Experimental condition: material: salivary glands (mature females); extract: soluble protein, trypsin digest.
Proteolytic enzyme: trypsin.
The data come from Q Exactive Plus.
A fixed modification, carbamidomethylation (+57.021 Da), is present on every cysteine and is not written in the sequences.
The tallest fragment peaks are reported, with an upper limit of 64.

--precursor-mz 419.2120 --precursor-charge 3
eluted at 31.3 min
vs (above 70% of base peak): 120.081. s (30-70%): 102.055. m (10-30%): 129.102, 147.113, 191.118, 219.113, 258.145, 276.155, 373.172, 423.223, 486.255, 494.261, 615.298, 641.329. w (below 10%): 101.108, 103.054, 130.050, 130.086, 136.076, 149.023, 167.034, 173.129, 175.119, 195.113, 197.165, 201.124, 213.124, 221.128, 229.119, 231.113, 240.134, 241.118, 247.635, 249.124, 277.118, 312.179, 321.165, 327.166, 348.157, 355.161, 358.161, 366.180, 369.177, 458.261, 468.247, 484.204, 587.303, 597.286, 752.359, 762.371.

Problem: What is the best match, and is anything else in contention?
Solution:
* KEDLEFAFEK, probability 0.99

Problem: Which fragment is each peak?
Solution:
101.108: a1
102.055: imm. E
120.081: imm. F
129.102: y1-H2O
130.086: y1-NH3
147.113: y1
191.118: int. FA-CO
201.124: int. DL-CO
219.113: int. FA
229.119: int. DL
240.134: b2-H2O
241.118: b2-NH3
247.635: y4^2+
249.124: int. EF-CO
258.145: b2
276.155: y2
277.118: int. EF
321.165: y5^2+
348.157: int. EFA
355.161: b3-H2O
358.161: int. EDL
366.180: int. FAF
373.172: b3
423.223: y3
458.261: a4
468.247: b4-H2O
486.255: b4
494.261: y4
587.303: a5
597.286: b5-H2O
615.298: b5
641.329: y5
752.359: y6-H2O
762.371: b6

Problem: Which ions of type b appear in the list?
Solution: b2, b3, b4, b5 and b6.

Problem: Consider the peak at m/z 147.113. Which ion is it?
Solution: Identity of m/z 147.113: y1 - the last residue (K), charge 1+.

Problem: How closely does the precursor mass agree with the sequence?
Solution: The calculated value is m/z 419.2117, and the resulting error is +0.8 ppm.

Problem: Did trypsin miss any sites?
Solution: Missed sites: 1, after K1.